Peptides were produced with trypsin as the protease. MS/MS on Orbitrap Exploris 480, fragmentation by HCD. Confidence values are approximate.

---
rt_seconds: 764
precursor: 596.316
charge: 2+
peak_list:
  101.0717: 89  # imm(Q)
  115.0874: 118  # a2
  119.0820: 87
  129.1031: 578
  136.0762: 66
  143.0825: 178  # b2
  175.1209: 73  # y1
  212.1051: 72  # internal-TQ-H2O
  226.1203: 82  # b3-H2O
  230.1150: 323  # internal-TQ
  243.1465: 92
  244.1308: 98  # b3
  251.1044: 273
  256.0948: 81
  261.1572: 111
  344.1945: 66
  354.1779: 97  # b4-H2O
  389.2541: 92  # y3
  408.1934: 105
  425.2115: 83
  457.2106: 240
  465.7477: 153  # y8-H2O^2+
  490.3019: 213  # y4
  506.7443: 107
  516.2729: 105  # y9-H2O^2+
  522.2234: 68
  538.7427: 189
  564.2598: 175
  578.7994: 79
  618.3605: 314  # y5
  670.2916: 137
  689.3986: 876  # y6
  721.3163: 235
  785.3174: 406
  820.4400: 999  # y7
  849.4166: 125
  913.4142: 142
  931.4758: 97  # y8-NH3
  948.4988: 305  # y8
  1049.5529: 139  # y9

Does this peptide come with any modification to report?
Negative.

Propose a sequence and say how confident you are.
AATQMAQTTLR
Estimated confidence: 99%
Next best: none
Another precursor seems to contribute: DYKDFDM(ox)GGK (2+, m/z 596.26): y3 261.1572; y4 408.1934; b4 522.2234; y6 670.2916; y7 785.3174; y8 913.4142